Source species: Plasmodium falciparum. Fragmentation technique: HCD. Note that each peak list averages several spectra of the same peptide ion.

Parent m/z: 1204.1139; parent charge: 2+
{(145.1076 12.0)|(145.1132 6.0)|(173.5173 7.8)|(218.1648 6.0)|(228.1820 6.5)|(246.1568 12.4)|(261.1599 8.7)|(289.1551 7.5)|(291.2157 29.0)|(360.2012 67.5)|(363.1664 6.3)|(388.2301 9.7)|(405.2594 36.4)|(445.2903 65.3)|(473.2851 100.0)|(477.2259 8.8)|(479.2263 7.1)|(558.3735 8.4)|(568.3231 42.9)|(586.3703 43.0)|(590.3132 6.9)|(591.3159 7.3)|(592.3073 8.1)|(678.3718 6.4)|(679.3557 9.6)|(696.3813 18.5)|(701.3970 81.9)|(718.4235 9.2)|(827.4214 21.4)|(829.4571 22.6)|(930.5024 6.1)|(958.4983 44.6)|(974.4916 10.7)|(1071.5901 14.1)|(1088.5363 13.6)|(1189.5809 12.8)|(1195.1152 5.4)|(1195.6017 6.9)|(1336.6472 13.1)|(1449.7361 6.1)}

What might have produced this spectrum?
1. [+144.1021]-TNILDQEIFTNFMQYNK[+144.1021] (firm)

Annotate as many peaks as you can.
145.1076 tag ion | 218.1648 a1 | 246.1568 b1 | 261.1599 int. IF | 291.2157 y1 | 360.2012 b2 | 363.1664 int. FTN | 388.2301 y2-NH3 | 405.2594 y2 | 445.2903 a3 | 473.2851 b3 | 558.3735 a4 | 568.3231 y3 | 586.3703 b4 | 678.3718 y4-H2O | 679.3557 y4-NH3 | 696.3813 y4 | 701.3970 b5 | 827.4214 y5 | 829.4571 b6 | 930.5024 a7 | 958.4983 b7 | 974.4916 y6 | 1071.5901 b8 | 1088.5363 y7 | 1189.5809 y8 | 1195.1152 parent-H2O^2 | 1195.6017 parent-NH3^2 | 1336.6472 y9 | 1449.7361 y10

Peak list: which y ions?
y1, y2, y3, y4, y5, y6, y7, y8, y9 and y10.

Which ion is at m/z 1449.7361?
What appears at m/z 1449.7361 is y10, namely the last 10 residues (IFTNFMQYNK), charge 1+.